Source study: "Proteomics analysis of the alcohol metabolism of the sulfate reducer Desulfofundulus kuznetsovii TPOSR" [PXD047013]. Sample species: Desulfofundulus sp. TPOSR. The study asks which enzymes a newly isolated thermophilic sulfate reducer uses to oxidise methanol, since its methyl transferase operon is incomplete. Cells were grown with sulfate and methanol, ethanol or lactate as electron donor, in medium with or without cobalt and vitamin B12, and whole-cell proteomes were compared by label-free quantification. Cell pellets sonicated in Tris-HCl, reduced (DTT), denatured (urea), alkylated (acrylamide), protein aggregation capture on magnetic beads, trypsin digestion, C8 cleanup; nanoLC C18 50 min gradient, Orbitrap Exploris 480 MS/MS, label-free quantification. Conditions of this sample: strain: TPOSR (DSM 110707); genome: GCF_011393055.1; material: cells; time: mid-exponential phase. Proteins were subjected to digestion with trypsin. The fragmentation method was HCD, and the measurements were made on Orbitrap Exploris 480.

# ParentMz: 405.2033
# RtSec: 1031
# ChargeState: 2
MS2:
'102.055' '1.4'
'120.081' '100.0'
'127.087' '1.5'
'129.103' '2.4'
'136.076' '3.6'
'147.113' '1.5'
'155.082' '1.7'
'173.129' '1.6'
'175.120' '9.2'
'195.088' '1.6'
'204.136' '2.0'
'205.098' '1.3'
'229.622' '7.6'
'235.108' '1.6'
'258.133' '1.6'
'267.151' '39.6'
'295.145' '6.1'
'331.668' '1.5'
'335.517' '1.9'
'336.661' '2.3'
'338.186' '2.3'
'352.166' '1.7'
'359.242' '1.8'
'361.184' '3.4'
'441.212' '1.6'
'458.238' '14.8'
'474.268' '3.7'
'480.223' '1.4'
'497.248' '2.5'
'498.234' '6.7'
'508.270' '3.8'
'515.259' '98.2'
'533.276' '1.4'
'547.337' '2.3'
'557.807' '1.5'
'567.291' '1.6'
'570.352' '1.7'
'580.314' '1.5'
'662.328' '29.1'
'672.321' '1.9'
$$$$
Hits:
  FFGPGER [high, 98%]
PTMs: none | Chemical formula: C38H52N10O10 | Calculated mass: 808.3868 Da | Mass error: +6.5 ppm | Explained intensity: 88% | Backbone bonds with an ion: 5 of 6 | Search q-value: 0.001
Annotated peaks:
m/z 102.055: imm. E
m/z 120.081: imm. F
m/z 127.087: internal-GP-28
m/z 155.082: internal-GP
m/z 175.120: y1
m/z 205.098: internal-FG
m/z 229.622: y4^2
m/z 258.133: y5^2
m/z 267.151: a2
m/z 295.145: b2
m/z 331.668: y6^2
m/z 352.166: b3
m/z 361.184: y3
m/z 441.212: y4-17
m/z 458.238: y4
m/z 497.248: y5-18
m/z 498.234: y5-17
m/z 515.259: y5
m/z 662.328: y6